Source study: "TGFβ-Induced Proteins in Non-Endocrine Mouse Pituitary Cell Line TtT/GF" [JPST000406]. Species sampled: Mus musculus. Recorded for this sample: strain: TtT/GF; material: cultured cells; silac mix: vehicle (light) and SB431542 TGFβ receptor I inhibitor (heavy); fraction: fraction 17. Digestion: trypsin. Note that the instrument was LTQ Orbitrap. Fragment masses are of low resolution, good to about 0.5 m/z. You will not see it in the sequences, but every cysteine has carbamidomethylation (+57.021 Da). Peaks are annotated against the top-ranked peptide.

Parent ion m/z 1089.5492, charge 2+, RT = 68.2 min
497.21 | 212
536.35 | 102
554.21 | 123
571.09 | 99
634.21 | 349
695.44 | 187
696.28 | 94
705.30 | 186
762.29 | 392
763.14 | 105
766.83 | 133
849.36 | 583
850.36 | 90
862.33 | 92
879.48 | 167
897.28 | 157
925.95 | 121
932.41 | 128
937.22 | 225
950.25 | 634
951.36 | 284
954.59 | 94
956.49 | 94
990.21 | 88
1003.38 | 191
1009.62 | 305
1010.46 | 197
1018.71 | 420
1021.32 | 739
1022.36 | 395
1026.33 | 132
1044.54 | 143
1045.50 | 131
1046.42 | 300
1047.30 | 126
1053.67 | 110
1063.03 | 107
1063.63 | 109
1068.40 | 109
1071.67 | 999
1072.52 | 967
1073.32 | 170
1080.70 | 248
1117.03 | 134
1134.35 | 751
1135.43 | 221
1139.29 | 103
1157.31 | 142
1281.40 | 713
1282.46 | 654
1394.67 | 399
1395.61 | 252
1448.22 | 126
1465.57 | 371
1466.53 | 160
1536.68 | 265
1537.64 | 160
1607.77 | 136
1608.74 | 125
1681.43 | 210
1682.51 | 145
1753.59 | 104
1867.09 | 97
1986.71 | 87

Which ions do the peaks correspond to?
497.21 = y4, 634.21 = y5, 705.30 = y6, 762.29 = y7, 849.36 = y8, 950.25 = y9, 1021.32 = y10, 1134.35 = y11, 1281.40 = y12, 1394.67 = y13, 1465.57 = y14, 1536.68 = y15, 1607.77 = y16, 925.95 = y18++, 954.59 = y19++, 990.21 = y20++, 1018.71 = y21++, 571.09 = b7, 897.28 = b11, 1044.54 = b12, 1157.31 = b13, 1003.38 = y10-H2O, 554.21 = b7-NH3, 1026.33 = b12-H2O, 1986.71 = b22-NH3, 1080.70 = precursor-H2O++, 763.14 = y7 iso1, 850.36 = y8 iso1, 951.36 = y9 iso1, 1022.36 = y10 iso1, 1135.43 = y11 iso1, 1282.46 = y12 iso1, 1395.61 = y13 iso1, 1466.53 = y14 iso1, 1537.64 = y15 iso1, 1608.74 = y16 iso1

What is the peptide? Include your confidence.
1. AAGAGNEAAALFLATSGAHANHR (high, 99%)

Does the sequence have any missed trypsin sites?
No missed cleavages.

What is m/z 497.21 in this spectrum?
It is y4 at m/z 497.21: the last 4 residues (ANHR), charge 1+.